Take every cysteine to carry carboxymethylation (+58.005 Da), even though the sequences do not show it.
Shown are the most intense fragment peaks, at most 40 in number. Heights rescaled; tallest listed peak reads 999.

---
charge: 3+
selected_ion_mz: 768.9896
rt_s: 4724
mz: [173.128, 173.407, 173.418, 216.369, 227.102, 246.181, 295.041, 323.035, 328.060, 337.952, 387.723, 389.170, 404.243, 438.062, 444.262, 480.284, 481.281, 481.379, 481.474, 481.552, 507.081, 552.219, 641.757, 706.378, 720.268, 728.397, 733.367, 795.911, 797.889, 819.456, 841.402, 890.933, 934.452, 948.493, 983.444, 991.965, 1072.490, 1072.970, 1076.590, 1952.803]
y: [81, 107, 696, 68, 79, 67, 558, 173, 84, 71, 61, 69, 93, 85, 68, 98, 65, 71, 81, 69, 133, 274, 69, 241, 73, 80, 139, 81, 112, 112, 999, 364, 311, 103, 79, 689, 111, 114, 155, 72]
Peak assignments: 841.40 = y14²⁺; 991.97 = y17²⁺; 295.04 = a2; 890.93 = y15²⁺; 934.45 = y16²⁺; 706.38 = y6; 323.04 = b2; 1076.59 = y9; 733.37 = y12²⁺; 507.08 = b4-H2O; 819.46 = y7; 797.89 = y13²⁺; 1072.49 = y18²⁺; 948.49 = y8; 480.28 = y4; 438.06 = b3; 983.44 = y17-NH3²⁺; 227.10 = internal-PE; 246.18 = y2
Best hit: CCDSVSEDCIKELPEYAVK, 99%
PTMs: only the fixed ones
Formula: C95H149N21O39S3
Calculated mass: 2303.9484 Da
Mass error: -0.6 ppm
Matched intensity: 65%
Backbone bonds with an ion: 13 of 18
Measured neutral mass: 2303.947 Da

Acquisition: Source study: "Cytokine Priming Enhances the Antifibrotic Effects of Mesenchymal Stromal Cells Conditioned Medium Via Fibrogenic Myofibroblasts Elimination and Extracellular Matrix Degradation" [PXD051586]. The sample was taken from Homo sapiens. The study tests whether conditioned medium from human adipose-derived mesenchymal stromal cells promotes fibrosis resolution in vitro, and whether cytokine priming of the cells enhances this effect. The secreted proteome of resting and cytokine-primed stromal cell conditioned medium from four donors was profiled by label-free LC-MS/MS. Sample details: strain: adipose-derived mesenchymal stromal cells; material: conditioned medium; treatment: none (resting); extract: proteins retained on 3 kDa filter. Proteins were cut into peptides with trypsin. Data acquired on Orbitrap Fusion.